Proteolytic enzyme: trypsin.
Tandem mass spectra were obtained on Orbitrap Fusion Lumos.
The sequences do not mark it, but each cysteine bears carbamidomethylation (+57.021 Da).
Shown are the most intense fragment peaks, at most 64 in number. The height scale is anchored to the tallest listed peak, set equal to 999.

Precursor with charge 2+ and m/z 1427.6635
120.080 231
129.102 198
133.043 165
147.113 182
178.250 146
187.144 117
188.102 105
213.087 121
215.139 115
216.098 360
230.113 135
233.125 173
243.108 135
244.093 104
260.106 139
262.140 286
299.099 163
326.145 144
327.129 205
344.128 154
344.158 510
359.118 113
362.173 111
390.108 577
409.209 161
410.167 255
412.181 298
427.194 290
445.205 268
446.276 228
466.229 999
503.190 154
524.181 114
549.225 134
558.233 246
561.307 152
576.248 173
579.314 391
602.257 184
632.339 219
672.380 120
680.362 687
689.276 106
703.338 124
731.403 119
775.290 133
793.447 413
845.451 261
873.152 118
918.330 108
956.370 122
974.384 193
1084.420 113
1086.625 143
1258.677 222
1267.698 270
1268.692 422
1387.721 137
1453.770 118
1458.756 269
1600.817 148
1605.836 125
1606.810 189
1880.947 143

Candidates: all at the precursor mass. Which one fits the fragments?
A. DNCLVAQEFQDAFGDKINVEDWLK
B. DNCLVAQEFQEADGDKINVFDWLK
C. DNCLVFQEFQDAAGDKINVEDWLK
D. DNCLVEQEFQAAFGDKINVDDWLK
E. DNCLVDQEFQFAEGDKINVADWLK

The answer is E. The counts of b and y ions that match are 6 for A, 6 for B, 8 for C, 6 for D and 16 for E.

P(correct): 0.99
Peak assignments: 120.08 is imm. F; 129.10 is y1-H2O; 133.04 is imm. C(cam); 147.11 is y1; 390.11 is b3; 446.28 is y3; 503.19 is b4; 561.31 is y4; 602.26 is b5; 632.34 is y5; 731.40 is y6; 845.45 is y7; 956.37 is b8-H2O; 974.38 is b8; 1086.63 is y9; 1258.68 is y11; 1387.72 is y12; 1458.76 is y13; 1605.84 is y14; 1880.95 is y16